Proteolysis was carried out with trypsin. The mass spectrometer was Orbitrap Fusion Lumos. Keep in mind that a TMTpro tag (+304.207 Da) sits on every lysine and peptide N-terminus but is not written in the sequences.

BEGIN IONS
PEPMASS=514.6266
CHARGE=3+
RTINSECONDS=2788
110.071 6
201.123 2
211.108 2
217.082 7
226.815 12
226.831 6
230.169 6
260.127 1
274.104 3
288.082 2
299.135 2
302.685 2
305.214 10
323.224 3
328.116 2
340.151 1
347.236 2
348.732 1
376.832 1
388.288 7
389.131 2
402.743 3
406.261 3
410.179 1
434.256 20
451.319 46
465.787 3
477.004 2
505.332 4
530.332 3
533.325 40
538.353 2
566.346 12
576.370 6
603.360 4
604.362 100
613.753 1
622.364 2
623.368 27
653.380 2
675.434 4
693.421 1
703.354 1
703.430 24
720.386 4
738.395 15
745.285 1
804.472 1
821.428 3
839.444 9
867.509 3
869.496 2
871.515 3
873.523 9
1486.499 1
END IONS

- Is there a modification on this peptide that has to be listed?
  Nope.

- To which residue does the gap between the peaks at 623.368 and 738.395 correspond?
  They sit 115.027 apart, and that matches aspartate (D) (residue mass 115.027).

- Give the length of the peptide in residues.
  Number of residues: 9.

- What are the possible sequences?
  1. EVAVTDGDK, almost certain

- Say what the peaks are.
  201.123 = internal-VT, 217.082 = internal-TD, 274.104 = internal-TDG, 288.082 = internal-DGD, 305.214 = tag ion, 389.131 = internal-TDGD, 406.261 = a1, 434.256 = b1, 451.319 = y1, 505.332 = a2, 533.325 = b2, 566.346 = y2, 576.370 = a3, 604.362 = b3, 623.368 = y3, 675.434 = a4, 703.430 = b4, 720.386 = y4-H2O, 738.395 = y4, 804.472 = b5, 821.428 = y5-H2O, 839.444 = y5

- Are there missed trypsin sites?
  None present.